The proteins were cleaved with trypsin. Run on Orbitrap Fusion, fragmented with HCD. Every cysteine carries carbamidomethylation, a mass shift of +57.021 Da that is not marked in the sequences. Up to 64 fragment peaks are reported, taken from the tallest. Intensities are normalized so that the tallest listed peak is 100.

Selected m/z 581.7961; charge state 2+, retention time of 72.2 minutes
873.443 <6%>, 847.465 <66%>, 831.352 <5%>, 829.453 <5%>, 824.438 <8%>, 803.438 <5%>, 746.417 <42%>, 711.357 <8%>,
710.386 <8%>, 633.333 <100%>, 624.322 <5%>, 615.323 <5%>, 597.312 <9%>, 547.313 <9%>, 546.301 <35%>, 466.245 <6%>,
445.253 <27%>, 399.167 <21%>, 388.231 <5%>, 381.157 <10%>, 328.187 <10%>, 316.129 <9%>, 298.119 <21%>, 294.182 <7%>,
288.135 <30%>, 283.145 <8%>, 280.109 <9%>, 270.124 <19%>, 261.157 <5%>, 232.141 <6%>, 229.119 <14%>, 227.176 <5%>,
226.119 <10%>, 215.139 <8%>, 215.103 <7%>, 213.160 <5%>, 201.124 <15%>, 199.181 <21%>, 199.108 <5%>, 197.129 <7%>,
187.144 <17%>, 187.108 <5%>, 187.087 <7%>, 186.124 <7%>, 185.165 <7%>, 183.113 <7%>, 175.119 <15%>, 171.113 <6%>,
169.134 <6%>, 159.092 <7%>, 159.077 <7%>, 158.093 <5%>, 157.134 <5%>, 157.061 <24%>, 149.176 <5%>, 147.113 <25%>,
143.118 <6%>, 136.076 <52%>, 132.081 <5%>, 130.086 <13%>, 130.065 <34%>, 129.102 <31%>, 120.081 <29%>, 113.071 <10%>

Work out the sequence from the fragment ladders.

Precursor m/z 581.7961, charge 2+, neutral mass 1161.578 Da.

y series, read from the C-terminus, starting from water plus a proton (19.018):
y1 175.119: +156.101 = R
y2 232.141: +57.022 = G
y 388.231: +156.090 = a mass that would fit R, or G + V
y 445.253: +57.022 = G
y 546.301: +101.048 = T
y 633.333: +87.032 = S
y 746.417: +113.084 = L/I
y 847.465: +101.048 = T
The last y ion falls 315.12 short of MH+, which corresponds to a mass that would fit E + W

Putting the steps together: <315.12>TLSTG<156.090>GR. This is not a full sequence. Mass does not tell L from I, so L stands for either.

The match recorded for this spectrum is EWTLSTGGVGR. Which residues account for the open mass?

EW accounts for the 315.12 gap (calc. 315.122).
GV accounts for the 156.090 gap (calc. 156.090).
Peptide mass: 1161.578 Da (calculated).

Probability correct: 99%
Ion assignments: y1-NH3 158.09 | int. TG 159.08 | imm(W) 159.09 | y1 175.12 | int. LS-H2O 183.11 | int. TL-CO 187.14 | int. TL-H2O 197.13 | int. LS 201.12 | int. TL 215.14 | y2 232.14 | a2 288.14 | b2-H2O 298.12 | b2 316.13 | y4 388.23 | b3-H2O 399.17 | y5 445.25 | y6 546.30 | y7-H2O 615.32 | y7 633.33 | y8 746.42 | y9-H2O 829.45 | y9 847.47